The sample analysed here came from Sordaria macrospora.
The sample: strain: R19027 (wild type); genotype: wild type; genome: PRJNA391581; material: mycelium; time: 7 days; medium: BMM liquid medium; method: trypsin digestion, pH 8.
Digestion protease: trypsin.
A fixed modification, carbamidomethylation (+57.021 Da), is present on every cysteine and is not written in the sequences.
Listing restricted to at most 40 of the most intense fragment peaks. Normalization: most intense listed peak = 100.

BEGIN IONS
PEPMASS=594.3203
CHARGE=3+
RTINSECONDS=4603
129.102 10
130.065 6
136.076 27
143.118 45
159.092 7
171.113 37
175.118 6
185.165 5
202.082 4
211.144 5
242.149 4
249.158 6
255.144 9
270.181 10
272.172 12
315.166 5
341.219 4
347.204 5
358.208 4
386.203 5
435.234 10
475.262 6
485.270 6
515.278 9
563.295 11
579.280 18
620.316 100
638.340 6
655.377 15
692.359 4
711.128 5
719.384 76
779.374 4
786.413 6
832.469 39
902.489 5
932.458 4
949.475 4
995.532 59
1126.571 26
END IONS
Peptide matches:
#1 AVVASNIMYIVGQYPR, secure, 99%
Mods: none; Bonds covered: 12 of 15; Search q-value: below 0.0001; Taxon: Sordaria macrospora; Observed mass: 1779.939 Da; Order not fixed by the main ion series: A1-V2, S5-I7
Interpreted peaks: 136.076 -> immonium Y | 143.118 -> a2 | 171.113 -> b2 | 175.118 -> y1 | 202.082 -> int SN | 255.144 -> y2-NH3 | 270.181 -> b3 | 272.172 -> y2 | 315.166 -> int SNI | 341.219 -> b4 | 386.203 -> int ASNI | 435.234 -> y3 | 563.295 -> y4 | 620.316 -> y5 | 655.377 -> b7 | 719.384 -> y6 | 786.413 -> b8 | 832.469 -> y7 | 932.458 -> b9-NH3 | 949.475 -> b9 | 995.532 -> y8 | 1126.571 -> y9